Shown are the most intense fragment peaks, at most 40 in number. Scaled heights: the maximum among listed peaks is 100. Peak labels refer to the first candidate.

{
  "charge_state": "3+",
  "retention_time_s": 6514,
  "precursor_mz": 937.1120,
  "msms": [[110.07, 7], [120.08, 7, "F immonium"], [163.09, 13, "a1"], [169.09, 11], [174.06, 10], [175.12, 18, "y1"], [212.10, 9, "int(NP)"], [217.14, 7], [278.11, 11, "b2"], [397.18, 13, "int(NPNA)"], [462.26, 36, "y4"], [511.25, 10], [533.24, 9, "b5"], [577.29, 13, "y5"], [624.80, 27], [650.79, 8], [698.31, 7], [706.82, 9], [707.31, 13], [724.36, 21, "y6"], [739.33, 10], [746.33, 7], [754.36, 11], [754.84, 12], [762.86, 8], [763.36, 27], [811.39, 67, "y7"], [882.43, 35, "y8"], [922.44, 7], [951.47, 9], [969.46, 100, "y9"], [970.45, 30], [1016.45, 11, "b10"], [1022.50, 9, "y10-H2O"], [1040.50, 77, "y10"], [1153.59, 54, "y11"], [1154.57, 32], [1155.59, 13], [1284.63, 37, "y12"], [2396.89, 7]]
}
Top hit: W[Trp->Kynurenin]SPTGPGTNNPNANLMLASASFDSTVR - high
Modifications: oxidation to kynurenine on W1
Mass error: +0.2 ppm
Bond coverage: 13 of 26
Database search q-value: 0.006
Source protein: F-box-like/WD repeat-containing protein TBL1XR1 (Tbl1xr1, Q8BHJ5)
Position in protein: 399-425
Protein's organism: Mus musculus
Observed mass: 2808.314 Da
Residues the ladder does not order: W1-S2, P3-G5, P6-N10, P11-L15, S24-V26

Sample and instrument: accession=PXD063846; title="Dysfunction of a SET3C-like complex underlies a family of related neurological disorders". Sample origin: Mus musculus. Sample details: strain: Flp-In T-REx 293; material: cells; genotype: TBLR1 knockout; treatment: bait: wild-type TBLR1-mCherry. Protease for the digest: trypsin. Precursors were fragmented using HCD.